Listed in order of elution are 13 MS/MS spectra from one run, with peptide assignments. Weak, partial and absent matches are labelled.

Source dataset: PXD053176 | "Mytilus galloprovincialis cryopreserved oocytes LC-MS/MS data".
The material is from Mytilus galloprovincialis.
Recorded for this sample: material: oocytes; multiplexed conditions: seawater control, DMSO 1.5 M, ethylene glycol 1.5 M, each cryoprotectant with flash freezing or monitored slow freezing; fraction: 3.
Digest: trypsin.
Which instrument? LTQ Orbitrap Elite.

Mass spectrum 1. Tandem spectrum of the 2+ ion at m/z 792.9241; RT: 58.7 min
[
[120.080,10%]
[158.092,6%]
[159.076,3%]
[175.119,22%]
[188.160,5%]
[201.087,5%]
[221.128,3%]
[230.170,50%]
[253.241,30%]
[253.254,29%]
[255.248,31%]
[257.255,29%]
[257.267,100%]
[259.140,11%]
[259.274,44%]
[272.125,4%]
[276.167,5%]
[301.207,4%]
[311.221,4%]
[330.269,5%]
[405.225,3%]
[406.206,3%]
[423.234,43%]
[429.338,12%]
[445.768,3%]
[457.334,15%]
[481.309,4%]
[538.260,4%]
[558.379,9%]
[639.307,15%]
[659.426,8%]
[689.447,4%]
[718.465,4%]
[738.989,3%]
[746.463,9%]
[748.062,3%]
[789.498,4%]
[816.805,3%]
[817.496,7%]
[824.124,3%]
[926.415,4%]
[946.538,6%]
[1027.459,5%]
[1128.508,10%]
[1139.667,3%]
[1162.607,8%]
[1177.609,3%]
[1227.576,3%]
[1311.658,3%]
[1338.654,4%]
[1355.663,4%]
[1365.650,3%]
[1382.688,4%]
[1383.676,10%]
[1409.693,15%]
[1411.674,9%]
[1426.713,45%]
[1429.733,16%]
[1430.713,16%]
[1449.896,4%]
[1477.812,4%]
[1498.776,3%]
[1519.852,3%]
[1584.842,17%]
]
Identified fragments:
ion	m/z
y_1	175.119
y_2	276.167
y_3	423.234
y_4	538.260
y_5	639.307
y_8	926.415
y_9	1027.459
y_10	1128.508
y_11	1227.576
b_2	457.334
b_3	558.379
b_4	659.426
b_5	746.463
b_6	817.496
b_7	946.538
b_9	1162.607
y_1-NH3	158.092
y_2-NH3	259.140
y_3-H2O	405.225
y_3-NH3	406.206
a_1	330.269
a_2	429.338
a_5	718.465
a_6	789.498
parent	1584.842
imm F	120.080
whole tag	230.170
Proposed peptide: (tmt)-KVTTSAETDFTR, tentative; alternatively K(tmt)VTTSAETDFTR, doubtful
Source protein: VWFD domain-containing protein (MGAL_10B092382A, A0A8B6HNF8); Measured neutral mass: 1583.834 Da

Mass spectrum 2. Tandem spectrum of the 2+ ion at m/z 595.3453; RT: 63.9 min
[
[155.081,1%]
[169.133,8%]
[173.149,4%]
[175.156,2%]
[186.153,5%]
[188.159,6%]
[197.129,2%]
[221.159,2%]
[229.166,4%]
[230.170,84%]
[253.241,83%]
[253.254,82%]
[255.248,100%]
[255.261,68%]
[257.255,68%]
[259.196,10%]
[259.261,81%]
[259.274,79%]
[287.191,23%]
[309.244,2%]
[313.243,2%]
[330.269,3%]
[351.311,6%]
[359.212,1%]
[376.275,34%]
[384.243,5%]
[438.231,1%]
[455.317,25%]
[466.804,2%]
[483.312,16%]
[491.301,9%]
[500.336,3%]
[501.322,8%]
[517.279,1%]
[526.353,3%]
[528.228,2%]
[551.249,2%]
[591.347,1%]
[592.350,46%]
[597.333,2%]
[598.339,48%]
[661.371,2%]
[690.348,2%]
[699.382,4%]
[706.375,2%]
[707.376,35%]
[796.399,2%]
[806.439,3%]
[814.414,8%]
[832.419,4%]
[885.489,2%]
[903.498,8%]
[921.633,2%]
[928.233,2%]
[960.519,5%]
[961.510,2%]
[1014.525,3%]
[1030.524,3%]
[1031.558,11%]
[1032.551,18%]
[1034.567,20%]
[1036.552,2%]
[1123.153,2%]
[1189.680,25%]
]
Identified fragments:
ion	m/z
y_1	376.275
y_2	491.301
y_3	592.350
y_4	707.376
y_5	806.439
y_6	903.498
b_1	287.191
b_2	384.243
b_3	483.312
b_4	598.339
b_5	699.382
b_6	814.414
y_4-NH3	690.348
y_6-H2O	885.489
b_6-H2O	796.399
a_1	259.196
a_3	455.317
parent	1189.680
internal PVN(deam)TD	528.228
whole tag	230.170
Proposed peptide: (tmt)-GPVN(deam)TDK(tmt), confident
Source protein: ATP synthase subunit beta (MGAL_10B034457, A0A8B6H7T7); Measured neutral mass: 1188.676 Da; Order taken from the database: none

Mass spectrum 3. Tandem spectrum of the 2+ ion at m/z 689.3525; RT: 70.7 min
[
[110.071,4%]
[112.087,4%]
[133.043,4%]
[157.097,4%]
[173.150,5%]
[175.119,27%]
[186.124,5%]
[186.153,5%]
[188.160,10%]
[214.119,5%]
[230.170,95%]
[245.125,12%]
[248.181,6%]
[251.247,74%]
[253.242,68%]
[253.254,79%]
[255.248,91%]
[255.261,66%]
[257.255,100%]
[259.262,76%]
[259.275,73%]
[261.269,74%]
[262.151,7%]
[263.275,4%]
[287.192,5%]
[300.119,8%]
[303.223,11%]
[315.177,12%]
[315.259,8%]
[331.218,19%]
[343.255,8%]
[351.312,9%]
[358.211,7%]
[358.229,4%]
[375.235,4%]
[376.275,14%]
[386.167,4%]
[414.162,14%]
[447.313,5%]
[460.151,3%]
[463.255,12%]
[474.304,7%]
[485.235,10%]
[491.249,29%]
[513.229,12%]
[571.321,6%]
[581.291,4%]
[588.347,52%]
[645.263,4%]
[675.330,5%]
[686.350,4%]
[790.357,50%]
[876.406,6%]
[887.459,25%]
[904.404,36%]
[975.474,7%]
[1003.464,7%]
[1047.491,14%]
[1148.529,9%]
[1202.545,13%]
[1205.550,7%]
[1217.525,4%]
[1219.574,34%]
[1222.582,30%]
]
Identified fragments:
ion	m/z
y_1	175.119
y_2	262.151
y_3	375.235
y_4	474.304
y_5	588.347
y_8	887.459
y_9	1047.491
b_1	331.218
b_2	491.249
b_4	675.330
b_5	790.357
b_6	904.404
b_7	1003.464
y_2-NH3	245.125
y_3-NH3	358.211
y_5-NH3	571.321
y_6-NH3	686.350
a_1	303.223
a_2	463.255
a_6	876.406
a_7	975.474
internal PSD	300.119
internal PSDN	414.162
internal C(cam)PSD	460.151
internal PSDNV	513.229
imm R-NH3	112.087
imm C(cam)	133.043
whole tag	230.170
Proposed peptide: (tmt)-TC(cam)PSDNVLSR, confident
Measured neutral mass: 1376.690 Da; Order taken from the database: P3-S4

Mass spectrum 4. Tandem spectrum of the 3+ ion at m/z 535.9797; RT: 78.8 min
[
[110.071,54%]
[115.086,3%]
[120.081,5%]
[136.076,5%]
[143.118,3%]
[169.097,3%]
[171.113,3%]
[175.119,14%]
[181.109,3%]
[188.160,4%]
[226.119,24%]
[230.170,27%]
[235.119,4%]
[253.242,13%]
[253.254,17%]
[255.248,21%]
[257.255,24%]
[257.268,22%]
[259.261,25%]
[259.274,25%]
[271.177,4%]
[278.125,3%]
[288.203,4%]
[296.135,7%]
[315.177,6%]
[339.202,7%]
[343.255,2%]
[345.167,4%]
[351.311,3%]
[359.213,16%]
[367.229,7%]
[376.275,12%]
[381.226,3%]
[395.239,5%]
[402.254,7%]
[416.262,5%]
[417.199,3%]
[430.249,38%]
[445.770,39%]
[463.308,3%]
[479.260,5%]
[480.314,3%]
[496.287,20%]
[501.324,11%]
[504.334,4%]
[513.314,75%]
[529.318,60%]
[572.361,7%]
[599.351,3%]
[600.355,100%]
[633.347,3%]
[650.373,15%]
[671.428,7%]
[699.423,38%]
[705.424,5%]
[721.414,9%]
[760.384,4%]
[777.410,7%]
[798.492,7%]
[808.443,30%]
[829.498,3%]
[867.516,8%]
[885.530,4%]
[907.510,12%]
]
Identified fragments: none made
Proposed peptide: none found
Measured neutral mass: 1604.917 Da

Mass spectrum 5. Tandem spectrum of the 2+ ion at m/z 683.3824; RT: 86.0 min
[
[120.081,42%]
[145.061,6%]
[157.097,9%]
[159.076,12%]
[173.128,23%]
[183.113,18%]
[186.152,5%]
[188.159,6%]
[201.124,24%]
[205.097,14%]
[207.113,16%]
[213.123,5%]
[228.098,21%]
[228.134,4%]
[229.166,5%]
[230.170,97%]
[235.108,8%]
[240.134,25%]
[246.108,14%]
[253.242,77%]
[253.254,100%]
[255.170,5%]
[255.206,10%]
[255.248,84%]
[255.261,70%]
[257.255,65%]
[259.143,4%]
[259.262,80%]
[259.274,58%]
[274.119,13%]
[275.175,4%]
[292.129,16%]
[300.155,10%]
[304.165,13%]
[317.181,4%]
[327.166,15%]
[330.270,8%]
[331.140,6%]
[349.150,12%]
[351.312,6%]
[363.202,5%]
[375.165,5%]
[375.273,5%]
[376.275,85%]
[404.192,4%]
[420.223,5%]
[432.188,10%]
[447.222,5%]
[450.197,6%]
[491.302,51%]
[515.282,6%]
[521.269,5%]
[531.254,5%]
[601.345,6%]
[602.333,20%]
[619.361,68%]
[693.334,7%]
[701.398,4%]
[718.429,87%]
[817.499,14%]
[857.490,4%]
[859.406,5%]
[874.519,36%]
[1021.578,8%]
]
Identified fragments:
ion	m/z
y_1	376.275
y_2	491.302
y_3	619.361
y_4	718.429
y_5	817.499
y_6	874.519
y_7	1021.578
b_2	201.124
y_3-H2O	601.345
y_3-NH3	602.333
y_4-NH3	701.398
y_6-NH3	857.490
b_2-H2O	183.113
b_3-H2O	240.134
b_4-H2O	327.166
b_6-H2O	531.254
a_2	173.128
internal TGS-H2O	228.098
internal TGS	246.108
internal GSF-H2O	274.119
internal GSF	292.129
internal FGV	304.165
internal GSFG	349.150
imm F	120.081
whole tag	230.170
Proposed peptide: VTGSFGVVQDK(tmt), confident
Source protein: Perilipin-2 (MGAL_10B009849, A0A8B6C3Q2); Measured neutral mass: 1364.750 Da; Order taken from the database: V1-T2, G3-S4

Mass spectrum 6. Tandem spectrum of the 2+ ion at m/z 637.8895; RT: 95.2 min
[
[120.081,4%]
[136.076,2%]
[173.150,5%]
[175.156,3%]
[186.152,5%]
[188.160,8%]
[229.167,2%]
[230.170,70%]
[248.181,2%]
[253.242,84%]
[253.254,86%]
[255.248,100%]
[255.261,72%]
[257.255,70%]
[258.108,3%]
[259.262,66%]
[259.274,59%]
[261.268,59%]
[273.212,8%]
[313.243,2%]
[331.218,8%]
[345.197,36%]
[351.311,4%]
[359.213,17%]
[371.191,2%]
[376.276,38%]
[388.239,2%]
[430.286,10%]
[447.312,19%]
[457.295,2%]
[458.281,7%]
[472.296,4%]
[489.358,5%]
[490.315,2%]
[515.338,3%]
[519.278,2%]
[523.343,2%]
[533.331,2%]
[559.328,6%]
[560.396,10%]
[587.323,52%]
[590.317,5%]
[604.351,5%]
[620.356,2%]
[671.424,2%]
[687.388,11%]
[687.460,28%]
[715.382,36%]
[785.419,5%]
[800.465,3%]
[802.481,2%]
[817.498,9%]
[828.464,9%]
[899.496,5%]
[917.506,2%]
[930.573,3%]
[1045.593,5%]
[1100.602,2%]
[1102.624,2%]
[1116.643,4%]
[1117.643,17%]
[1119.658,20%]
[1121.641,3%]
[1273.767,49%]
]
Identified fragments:
ion	m/z
y_1	376.276
y_2	447.312
y_3	560.396
y_5	817.498
y_6	930.573
b_1	345.197
b_2	458.281
b_3	587.323
b_4	715.382
b_5	828.464
b_6	899.496
y_4-NH3	671.424
y_5-NH3	800.465
a_2	430.286
a_3	559.328
a_4	687.388
internal IEQ	371.191
whole tag	230.170
Proposed peptide: (tmt)-DIEQIAK(tmt), leaning
Measured neutral mass: 1273.764 Da

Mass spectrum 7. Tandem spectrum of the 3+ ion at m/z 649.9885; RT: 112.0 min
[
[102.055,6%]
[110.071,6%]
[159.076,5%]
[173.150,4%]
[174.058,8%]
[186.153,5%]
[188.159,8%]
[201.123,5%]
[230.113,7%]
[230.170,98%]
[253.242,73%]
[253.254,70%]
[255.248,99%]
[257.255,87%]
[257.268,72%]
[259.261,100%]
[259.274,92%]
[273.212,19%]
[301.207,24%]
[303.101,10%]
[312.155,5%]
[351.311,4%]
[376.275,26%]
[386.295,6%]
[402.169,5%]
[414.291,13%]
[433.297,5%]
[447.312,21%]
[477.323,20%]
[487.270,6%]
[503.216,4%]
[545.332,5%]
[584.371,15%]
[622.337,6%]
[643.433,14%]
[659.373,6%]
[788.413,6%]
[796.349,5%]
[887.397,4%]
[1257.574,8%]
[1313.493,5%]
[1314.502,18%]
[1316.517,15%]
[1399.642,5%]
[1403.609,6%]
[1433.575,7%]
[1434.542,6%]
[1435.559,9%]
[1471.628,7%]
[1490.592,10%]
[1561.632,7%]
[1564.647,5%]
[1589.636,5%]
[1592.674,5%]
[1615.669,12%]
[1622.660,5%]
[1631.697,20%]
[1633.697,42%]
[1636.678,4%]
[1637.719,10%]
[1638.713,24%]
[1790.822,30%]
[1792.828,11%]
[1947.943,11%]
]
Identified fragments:
ion	m/z
y_1	376.275
y_2	477.323
b_1	301.207
b_2	414.291
b_3	545.332
b_4	659.373
b_5	788.413
b_11	1471.628
a_1	273.212
a_2	386.295
parent	1947.943
imm E	102.055
whole tag	230.170
Proposed peptide: (tmt)-AIMNEMENTADTK(tmt) + a sodium ion in place of a proton (+21.982 Da) (site open), tentative
Measured neutral mass: 1946.944 Da

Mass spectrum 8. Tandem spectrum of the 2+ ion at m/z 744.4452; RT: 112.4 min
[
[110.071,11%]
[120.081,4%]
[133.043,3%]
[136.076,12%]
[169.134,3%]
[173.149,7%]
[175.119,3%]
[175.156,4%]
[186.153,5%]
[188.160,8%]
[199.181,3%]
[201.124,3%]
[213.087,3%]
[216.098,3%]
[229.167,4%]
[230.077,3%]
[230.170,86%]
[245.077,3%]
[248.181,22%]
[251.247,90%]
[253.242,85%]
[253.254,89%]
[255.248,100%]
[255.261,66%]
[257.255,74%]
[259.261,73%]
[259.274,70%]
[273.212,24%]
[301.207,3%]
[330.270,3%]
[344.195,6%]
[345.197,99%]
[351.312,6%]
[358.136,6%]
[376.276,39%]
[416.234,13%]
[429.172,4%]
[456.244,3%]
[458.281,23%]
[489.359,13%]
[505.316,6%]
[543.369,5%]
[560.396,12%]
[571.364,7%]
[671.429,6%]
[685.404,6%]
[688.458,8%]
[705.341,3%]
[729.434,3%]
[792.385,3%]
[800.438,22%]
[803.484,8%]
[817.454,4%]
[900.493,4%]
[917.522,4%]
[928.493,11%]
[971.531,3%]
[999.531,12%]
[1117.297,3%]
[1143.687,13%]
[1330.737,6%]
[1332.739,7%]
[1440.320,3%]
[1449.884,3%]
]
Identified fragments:
ion	m/z
y_1	376.276
y_2	489.359
y_3	560.396
y_4	688.458
y_5	803.484
y_6	917.522
y_8	1143.687
b_1	345.197
b_2	458.281
b_3	571.364
b_4	685.404
b_5	800.438
b_6	928.493
b_7	999.531
y_4-NH3	671.429
y_6-NH3	900.493
a_3	543.369
a_7	971.531
internal NDQ	358.136
internal NDQA	429.172
internal IIND	456.244
whole tag	230.170
Proposed peptide: (tmt)-N(deam)IINDQALK(tmt), confident
Measured neutral mass: 1486.876 Da; Order taken from the database: none

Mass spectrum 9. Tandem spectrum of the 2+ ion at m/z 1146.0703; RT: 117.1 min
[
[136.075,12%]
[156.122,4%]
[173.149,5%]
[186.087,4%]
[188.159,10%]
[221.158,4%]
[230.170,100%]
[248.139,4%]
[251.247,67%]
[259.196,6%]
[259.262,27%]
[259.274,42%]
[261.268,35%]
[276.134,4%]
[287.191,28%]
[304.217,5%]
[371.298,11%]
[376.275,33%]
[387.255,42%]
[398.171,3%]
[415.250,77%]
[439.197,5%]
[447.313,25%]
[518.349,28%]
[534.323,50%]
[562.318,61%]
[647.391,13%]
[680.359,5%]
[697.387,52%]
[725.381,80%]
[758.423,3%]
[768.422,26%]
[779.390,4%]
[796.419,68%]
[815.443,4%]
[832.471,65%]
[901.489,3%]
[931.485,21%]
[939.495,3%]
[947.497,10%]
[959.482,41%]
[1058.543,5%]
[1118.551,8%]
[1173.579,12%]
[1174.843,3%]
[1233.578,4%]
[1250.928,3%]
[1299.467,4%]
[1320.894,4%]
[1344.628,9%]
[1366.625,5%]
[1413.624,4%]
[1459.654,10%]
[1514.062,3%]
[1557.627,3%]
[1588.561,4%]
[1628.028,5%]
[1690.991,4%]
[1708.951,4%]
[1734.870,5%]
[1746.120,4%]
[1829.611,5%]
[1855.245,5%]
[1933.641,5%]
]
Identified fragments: none made
Proposed peptide: none found
Measured neutral mass: 2290.126 Da

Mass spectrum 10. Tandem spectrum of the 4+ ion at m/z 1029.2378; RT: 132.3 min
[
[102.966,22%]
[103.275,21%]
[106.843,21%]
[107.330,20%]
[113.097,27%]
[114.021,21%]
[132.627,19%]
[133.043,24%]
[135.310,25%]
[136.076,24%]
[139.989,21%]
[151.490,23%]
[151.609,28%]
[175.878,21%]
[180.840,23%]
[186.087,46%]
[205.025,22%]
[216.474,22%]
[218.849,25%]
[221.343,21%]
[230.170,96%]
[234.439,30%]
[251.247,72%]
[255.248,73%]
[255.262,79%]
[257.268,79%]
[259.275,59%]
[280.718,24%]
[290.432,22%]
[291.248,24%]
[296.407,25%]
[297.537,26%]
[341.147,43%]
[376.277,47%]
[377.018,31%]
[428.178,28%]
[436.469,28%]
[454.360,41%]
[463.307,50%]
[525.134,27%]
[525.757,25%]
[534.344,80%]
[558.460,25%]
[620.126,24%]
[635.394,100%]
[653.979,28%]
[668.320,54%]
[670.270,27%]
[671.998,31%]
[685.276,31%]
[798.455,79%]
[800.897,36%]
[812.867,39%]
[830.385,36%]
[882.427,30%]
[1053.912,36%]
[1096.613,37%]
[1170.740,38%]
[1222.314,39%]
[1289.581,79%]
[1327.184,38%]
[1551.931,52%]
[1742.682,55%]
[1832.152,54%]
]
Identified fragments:
ion	m/z
y_1	376.277
y_2	463.307
y_3	534.344
y_4	635.394
y_5	798.455
y_8	1096.613
b_4	668.320
b_9	1289.581
b_13²⁺	830.385
internal PQD	341.147
internal PQDS	428.178
imm C(cam)	133.043
imm Y	136.076
whole tag	230.170
Proposed peptide: (tmt)-EGHDYTTQQGQNALC(cam)GGN(deam)GC(cam)PQDSLVGQIYTASK(tmt), leaning
Measured neutral mass: 4112.922 Da

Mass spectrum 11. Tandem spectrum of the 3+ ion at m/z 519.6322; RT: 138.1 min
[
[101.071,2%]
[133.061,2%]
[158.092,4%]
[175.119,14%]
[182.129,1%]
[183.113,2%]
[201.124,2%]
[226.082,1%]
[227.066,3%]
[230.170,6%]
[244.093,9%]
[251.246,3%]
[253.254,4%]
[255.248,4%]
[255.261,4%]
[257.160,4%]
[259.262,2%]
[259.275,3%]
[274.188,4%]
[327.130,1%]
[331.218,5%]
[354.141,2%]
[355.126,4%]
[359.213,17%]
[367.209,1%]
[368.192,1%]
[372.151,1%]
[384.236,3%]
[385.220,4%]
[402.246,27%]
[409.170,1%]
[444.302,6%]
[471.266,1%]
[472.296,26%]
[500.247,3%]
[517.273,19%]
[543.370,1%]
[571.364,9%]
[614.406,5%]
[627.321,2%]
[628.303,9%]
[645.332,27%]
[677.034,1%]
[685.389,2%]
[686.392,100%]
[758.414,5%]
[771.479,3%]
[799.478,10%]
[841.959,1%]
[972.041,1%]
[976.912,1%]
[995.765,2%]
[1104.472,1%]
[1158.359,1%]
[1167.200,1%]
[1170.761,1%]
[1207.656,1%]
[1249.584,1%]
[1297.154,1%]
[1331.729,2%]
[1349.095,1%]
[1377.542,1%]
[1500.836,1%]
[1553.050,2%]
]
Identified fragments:
ion	m/z
y_1	175.119
y_2	274.188
y_3	402.246
y_4	517.273
y_5	645.332
y_6	758.414
b_1	359.213
b_2	472.296
b_3	571.364
b_4	686.392
b_5	799.478
y_1-NH3	158.092
y_2-NH3	257.160
y_3-H2O	384.236
y_3-NH3	385.220
y_4-NH3	500.247
y_5-NH3	628.303
a_1	331.218
a_2	444.302
a_3	543.370
a_5	771.479
internal QN(deam)	244.093
internal QN(deam)Q	372.151
imm Q	101.071
whole tag	230.170
Proposed peptide: (tmt)-ELVDILQN(deam)QVR, confident
Source protein: Vitellogenin (MGAL_10B083961, A0A8B6F3S5); Measured neutral mass: 1555.875 Da; Order taken from the database: none

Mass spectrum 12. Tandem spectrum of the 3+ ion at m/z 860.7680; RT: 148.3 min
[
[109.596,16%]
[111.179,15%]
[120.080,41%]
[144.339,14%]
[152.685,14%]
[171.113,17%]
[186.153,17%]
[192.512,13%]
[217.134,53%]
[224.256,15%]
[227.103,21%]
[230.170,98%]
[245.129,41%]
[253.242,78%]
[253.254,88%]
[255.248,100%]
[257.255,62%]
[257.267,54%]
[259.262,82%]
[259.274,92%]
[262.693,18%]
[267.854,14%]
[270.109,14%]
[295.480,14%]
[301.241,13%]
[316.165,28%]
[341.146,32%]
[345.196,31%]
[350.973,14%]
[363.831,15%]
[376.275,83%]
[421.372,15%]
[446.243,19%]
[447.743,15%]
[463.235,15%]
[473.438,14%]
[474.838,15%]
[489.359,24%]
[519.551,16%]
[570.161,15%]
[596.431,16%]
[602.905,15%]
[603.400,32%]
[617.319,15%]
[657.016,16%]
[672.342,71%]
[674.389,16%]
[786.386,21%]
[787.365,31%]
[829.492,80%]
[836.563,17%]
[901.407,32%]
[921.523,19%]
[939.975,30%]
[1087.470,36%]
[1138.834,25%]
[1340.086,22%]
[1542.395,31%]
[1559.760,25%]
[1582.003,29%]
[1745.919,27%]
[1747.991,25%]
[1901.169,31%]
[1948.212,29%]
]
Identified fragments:
ion	m/z
y_1	376.275
y_2	489.359
y_3	603.400
y_5	829.492
b_1	345.196
b_2	446.243
b_4	672.342
b_5	787.365
b_6	901.407
b_8	1087.470
internal PFA	316.165
internal PEN	341.146
internal PFAF	463.235
imm F	120.080
whole tag	230.170
Proposed peptide: (tmt)-DTPEN(deam)NADTPFAFTPENIK(tmt), leaning; alternatively (tmt)-DTPENN(deam)ADTPFAFTPENIK(tmt), doubtful
Source protein: NADH dehydrogenase (Ubiquinone) flavoprotein 2 (MGAL_10B009459, A0A8B6DTD2); Measured neutral mass: 2579.282 Da

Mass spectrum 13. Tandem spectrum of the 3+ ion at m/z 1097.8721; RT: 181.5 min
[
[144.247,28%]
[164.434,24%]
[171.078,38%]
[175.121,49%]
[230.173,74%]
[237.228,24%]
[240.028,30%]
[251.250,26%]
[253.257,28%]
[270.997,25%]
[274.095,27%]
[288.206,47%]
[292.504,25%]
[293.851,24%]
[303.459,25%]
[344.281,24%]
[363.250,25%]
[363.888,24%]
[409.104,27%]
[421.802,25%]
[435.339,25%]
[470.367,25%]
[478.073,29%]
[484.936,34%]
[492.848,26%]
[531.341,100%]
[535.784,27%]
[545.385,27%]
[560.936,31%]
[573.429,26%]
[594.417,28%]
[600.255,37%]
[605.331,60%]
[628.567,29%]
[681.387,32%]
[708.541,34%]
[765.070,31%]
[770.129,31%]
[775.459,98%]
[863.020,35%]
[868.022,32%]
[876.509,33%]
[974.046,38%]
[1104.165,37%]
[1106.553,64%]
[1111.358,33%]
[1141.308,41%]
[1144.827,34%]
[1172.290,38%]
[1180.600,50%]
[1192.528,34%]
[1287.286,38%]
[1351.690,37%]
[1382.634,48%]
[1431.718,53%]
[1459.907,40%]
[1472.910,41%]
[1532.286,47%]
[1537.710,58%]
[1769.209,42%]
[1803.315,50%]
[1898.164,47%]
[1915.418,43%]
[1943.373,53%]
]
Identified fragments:
ion	m/z
y_1	175.121
y_2	288.206
y_5	605.331
b_3	531.341
b_5	775.459
b_6	876.509
b_8	1106.553
b_10	1382.634
whole tag	230.173
Proposed peptide: (tmt)-ISTPFTDDM(ox)EIFIDNQGTSTEVSTELR, fairly confident
Source protein: VWFD domain-containing protein (MGAL_10B092382A, A0A8B6HNF8); Measured neutral mass: 3290.594 Da; Order taken from the database: I1-T3, P4-F5, M9-E10, I11-V22, S23-E25